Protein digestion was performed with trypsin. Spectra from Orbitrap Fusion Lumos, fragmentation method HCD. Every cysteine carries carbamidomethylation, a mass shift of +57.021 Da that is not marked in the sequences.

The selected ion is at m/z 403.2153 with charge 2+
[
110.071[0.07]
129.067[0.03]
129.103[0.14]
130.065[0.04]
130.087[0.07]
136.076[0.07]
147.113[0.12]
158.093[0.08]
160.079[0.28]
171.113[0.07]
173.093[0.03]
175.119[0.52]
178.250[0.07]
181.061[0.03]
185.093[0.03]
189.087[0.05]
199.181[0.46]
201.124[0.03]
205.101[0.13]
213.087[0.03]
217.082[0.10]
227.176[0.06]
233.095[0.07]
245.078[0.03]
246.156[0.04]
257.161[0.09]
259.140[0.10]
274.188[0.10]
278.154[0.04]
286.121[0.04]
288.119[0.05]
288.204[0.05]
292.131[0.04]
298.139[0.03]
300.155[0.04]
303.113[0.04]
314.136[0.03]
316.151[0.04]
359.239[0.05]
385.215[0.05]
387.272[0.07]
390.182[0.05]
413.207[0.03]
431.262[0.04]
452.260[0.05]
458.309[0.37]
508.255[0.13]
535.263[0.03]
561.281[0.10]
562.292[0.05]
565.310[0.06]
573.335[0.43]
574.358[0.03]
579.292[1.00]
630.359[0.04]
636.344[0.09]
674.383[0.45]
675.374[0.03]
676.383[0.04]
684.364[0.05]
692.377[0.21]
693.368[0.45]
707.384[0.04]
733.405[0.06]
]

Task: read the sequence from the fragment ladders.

Precursor record: m/z 403.2153 | charge 2+ | neutral mass 804.416 Da.

y series read C-terminus first; origin at water plus a proton (19.018):
y1 175.119: +156.101 = R
y2 274.188: +99.069 = V
y3 387.272: +113.084 = L/I
y4 458.309: +71.037 = A
y5 573.335: +115.026 = D
y6 674.383: +101.048 = T
From the final y ion to the whole peptide (MH+): 131.04 = M

Assigned peptide MTDAIVR, theoretical mass 804.416 Da. The steps do not tell L from I, so the letters chosen there are not shown by the ladders.

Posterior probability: 99%
Peak identities: 175.119 = y1+ | 674.383 = y6+ | 573.335 = y5+ | 458.309 = y4+ | 205.101 = a2+ | 274.188 = y2+ | 257.161 = y2-NH3+ | 158.093 = y1-NH3+ | 387.272 = y3+ | 233.095 = b2+ | 288.119 = int. TDA | 300.155 = int. DAI